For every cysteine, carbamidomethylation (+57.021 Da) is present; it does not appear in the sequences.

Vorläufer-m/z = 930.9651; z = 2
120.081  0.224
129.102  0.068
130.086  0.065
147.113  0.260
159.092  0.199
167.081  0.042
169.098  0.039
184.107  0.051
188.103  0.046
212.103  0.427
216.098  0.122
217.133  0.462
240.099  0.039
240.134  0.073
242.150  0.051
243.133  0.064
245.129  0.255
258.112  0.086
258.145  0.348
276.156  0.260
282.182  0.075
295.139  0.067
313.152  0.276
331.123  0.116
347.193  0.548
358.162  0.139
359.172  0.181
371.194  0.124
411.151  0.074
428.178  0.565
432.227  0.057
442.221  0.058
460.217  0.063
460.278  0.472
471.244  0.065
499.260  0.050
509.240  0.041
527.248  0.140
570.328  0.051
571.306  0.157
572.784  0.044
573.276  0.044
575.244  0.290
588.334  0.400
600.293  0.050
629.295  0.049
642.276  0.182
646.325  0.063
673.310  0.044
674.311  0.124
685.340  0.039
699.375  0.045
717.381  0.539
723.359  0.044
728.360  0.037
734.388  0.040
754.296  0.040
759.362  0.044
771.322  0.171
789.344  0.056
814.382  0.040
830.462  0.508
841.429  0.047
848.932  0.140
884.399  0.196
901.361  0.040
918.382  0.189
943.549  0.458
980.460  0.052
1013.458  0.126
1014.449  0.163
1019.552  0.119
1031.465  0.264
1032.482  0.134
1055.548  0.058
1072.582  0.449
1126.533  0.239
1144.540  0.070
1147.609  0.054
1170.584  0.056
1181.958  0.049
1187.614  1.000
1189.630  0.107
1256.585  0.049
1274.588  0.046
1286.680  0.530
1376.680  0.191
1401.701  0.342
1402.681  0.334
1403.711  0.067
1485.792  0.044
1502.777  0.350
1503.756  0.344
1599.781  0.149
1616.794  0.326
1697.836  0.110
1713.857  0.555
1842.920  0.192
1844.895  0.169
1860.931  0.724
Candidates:
- FPNTDVDELLEQLAEK, confident
Modifications: none; Formula: C82H129N19O30; Calculated monoisotopic mass: 1859.9153 Da; Precursor error: +0.2 ppm; Explained intensity: 80%; Cleavages seen: 15 of 15; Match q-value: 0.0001; Source protein: Dipeptidyl peptidase 3 (LOC113495042, A0A7E5VMK3); Species: Trichoplusia ni; Order not shown by the fragments: none
Fragment ions:
imm. F 120.08
y1-18 129.10
y1-17 130.09
y1 147.11
internal PN-28 184.11
internal NT-28 188.10
internal PN 212.10
internal NT 216.10
a2 217.13
internal QL 242.15
internal EL 243.13
b2 245.13
y2-18 258.15
y2 276.16
internal PNT-18 295.14
internal PNT 313.15
internal NTD 331.12
y3 347.19
internal DEL 358.16
b3 359.17
internal LEQ 371.19
internal PNTD 428.18
a4 432.23
b4 460.22
y4 460.28
internal DELL 471.24
internal PNTDV 527.25
y5-18 570.33
y5-17 571.31
b5 575.24
y5 588.33
internal PNTDVD 642.28
b6 674.31
y6-18 699.38
y6 717.38
b7-18 771.32
b7 789.34
y7 830.46
y15-17^2 848.93
b8-17 901.36
b8 918.38
y8 943.55
b9-18 1013.46
b9-17 1014.45
b9 1031.47
y9-17 1055.55
y9 1072.58
b10-18 1126.53
b10 1144.54
y10-17 1170.58
y10 1187.61
b11-17 1256.59
y11 1286.68
y12 1401.70
y13 1502.78
y14-17 1599.78
y14 1616.79
y15 1713.86
precursor 1860.93

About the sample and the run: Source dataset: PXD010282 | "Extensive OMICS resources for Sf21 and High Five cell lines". The study covers Spodoptera frugiperda and Trichoplusia ni. Proteolysis was carried out with trypsin. Fragment peaks have been charge-reduced to 1+ wherever their charge could be determined.